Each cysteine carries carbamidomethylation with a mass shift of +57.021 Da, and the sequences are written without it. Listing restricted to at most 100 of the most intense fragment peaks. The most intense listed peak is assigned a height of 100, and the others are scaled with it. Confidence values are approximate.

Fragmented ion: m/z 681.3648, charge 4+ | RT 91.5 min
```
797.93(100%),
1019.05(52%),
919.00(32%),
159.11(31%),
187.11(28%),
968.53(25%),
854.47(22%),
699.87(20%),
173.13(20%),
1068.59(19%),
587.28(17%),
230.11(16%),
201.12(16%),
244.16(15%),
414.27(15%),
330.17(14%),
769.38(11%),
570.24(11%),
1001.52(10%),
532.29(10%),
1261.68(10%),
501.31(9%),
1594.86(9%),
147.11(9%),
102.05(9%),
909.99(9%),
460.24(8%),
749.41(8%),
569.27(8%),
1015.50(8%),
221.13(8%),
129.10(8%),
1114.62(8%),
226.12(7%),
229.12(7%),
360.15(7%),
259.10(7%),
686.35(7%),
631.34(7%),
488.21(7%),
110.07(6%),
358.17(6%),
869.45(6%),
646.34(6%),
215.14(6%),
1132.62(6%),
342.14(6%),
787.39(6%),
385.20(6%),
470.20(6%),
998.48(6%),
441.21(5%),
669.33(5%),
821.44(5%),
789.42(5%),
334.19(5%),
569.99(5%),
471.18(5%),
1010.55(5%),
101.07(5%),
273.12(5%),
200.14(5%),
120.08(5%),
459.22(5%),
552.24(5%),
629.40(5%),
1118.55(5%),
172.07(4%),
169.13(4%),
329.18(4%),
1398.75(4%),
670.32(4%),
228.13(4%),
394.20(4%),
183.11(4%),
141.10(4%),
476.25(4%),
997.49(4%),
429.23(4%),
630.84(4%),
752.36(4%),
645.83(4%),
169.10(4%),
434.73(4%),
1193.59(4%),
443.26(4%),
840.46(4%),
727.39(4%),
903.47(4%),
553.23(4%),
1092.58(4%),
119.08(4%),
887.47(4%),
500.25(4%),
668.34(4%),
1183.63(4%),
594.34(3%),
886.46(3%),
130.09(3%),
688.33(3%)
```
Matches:
* VSGNTQVTVEIPVHFINEEKSPGLK - 0.50
* VSGNTQVTVEIPVHFINEEKSPGIK - 0.50
These differ only by I and L, which have the same mass.
Neutral mass: 2721.430 Da
Fragment matches (top candidate):
mz,ion
101.07,Imm-Q
102.05,Imm-E
110.07,Imm-H
120.08,Imm-F
129.10,y_1-H2O+
130.09,y_1-NH3+
147.11,y_1+
159.11,y_3++
169.10,b_2-H2O+
172.07,int(GN)
173.13,int(VT-CO)
183.11,int(VT-H2O)
187.11,b_2+
200.14,int(QV-CO)
201.12,int(VT)
226.12,b_3-H2O+
228.13,int(QV)
229.12,int(VE)
230.11,int(TQ)
259.10,int(SGN)
273.12,int(GNT)
329.18,int(TQV)
330.17,int(TVE)
334.19,int(PVH)
358.17,b_4+
360.15,int(SGNT)
414.27,y_4+
429.23,int(VTVE)
441.21,b_5-H2O+
459.22,b_5+
501.31,y_5+
532.29,y_14+++
569.27,b_6-H2O+
569.99,y_15+++
570.24,b_6-NH3+
587.28,b_6+
594.34,int(PVHFI)
629.40,y_6+
631.34,y_11++
668.34,b_7-H2O+
669.33,b_7-NH3+
686.35,b_7+
699.87,y_12++
749.41,y_13++
769.38,b_8-H2O+
787.39,b_8+
789.42,y_14-NH3++
797.93,y_14++
854.47,y_15++
886.46,b_9+
887.47,b_9+ isotope
909.99,y_16-H2O++
919.00,y_16++
968.53,y_17++
997.49,b_10-H2O+
998.48,b_10-NH3+
1001.52,y_9+
1010.55,y_18-NH3++
1015.50,b_10+
1019.05,y_18++
1068.59,y_19++
1114.62,y_10+
1132.62,y_20++
1261.68,y_11+
1398.75,y_12+
1594.86,y_14+

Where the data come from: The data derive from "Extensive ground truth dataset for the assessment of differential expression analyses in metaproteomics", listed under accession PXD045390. Enzyme used for proteolysis: trypsin. Note that the data were acquired on Orbitrap Exploris 480 with HCD fragmentation.